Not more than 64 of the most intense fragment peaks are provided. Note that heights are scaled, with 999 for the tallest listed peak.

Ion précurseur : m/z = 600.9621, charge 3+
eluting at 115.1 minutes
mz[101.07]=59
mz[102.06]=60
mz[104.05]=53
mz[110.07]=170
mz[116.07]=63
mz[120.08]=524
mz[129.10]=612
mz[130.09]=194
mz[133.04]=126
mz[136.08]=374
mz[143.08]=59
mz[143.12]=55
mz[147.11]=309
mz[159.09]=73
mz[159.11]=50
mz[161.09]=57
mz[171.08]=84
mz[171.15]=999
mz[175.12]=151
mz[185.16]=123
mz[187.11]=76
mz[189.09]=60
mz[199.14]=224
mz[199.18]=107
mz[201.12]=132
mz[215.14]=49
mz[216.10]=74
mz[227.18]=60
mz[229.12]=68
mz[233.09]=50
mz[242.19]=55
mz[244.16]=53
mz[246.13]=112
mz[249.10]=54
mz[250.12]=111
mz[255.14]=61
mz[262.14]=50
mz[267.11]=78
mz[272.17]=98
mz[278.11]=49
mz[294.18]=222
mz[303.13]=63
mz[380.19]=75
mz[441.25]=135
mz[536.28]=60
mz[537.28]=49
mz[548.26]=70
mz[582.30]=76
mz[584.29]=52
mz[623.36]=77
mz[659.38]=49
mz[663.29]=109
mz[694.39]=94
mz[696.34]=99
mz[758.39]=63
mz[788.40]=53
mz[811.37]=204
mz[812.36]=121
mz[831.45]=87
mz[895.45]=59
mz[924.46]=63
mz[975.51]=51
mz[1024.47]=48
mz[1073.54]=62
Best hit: VVSTNYNQHAM[Oxidation]VFFK (strong)
Mods: oxidation on M11
Formula: C82H121N21O23S
Theoretical neutral mass: 1799.8665 Da
Precursor mass error: -1.1 ppm
Matched intensity: 62%
Bonds covered: 6 of 14
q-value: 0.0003
Source protein: Neutrophil gelatinase-associated lipocalin (LCN2, P80188)
Location: 130-144
Organism: Homo sapiens
Observed mass: 1799.864 Da
Order not shown by the fragments: S3-Q8, A10-V12
What each peak is: 147.11 y1 +K; 294.18 y2 +F; 441.25 y3 +F; 758.39 y6 +AM[Oxidation]V; 895.45 y7 +H; 199.14 b2 +VV; 129.10 y1-H2O; 130.09 y1-NH3; 623.36 y5-CH4SO; 694.39 y6-CH4SO; 831.45 y7-CH4SO; 171.15 a2; 159.11 internal-VS-CO; 161.09 internal-ST-CO; 171.08 internal-ST-H2O; 187.11 internal-VS; 189.09 internal-ST; 216.10 internal-TN; 250.12 internal-NY-CO; 278.11 internal-NY; 303.13 internal-STN; 101.07 immonium Q; 104.05 immonium M; 110.07 immonium H; 120.08 immonium F; 136.08 immonium Y

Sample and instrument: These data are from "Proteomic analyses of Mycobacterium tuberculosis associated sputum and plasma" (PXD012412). The study's record names Mycobacterium tuberculosis and Homo sapiens. Recorded for this sample: extract: FASP tryptic digest. Proteins were digested with trypsin. The mass spectrometer used was Q Exactive, with HCD as the fragmentation method.